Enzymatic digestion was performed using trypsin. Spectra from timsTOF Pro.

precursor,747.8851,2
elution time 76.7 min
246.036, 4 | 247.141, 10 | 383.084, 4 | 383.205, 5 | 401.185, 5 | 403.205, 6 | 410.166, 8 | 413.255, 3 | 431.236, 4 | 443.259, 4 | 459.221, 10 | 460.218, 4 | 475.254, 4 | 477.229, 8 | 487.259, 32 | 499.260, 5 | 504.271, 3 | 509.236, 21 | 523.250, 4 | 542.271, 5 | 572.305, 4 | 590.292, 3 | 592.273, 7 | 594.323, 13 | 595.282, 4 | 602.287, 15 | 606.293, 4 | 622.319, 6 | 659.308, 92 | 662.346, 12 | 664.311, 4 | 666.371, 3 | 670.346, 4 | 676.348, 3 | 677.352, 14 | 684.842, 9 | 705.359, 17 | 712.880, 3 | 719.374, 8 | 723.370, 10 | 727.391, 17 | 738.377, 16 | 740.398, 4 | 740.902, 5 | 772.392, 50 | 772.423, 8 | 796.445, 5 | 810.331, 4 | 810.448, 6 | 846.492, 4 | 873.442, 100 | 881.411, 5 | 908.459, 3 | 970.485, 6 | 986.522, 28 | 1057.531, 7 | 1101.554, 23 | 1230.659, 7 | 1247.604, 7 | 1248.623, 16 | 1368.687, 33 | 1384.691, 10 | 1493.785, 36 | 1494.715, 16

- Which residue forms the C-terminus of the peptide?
  R = arginine.

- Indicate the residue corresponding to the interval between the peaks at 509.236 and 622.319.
  It works out to 113.083, which fits leucine or isoleucine (L/I) (residue mass 113.084).

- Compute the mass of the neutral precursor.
  Neutral mass = 2 × (m/z − 1.00728) = 1493.756 Da.

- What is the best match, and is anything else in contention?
  VFFDITIGDSPAGR, probability 0.99

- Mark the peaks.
  247.141 b2, 383.205 y4-NH3, 410.166 internal FFD, 477.229 internal FDIT, 487.259 y5, 509.236 b4, 523.250 internal FFDI, 542.271 y11-H2O++, 594.323 a5, 602.287 y6, 622.319 b5, 659.308 y7, 705.359 b6-H2O, 723.370 b6, 772.392 y8, 873.442 y9, 986.522 y10, 1101.554 y11, 1248.623 y12

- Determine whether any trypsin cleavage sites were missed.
  None were missed.

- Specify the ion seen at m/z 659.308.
  You are looking at y7 at m/z 659.308, which corresponds to the last 7 residues (GDSPAGR), charge 1+.

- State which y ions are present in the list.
  y5, y6, y7, y8, y9, y10, y11 and y12.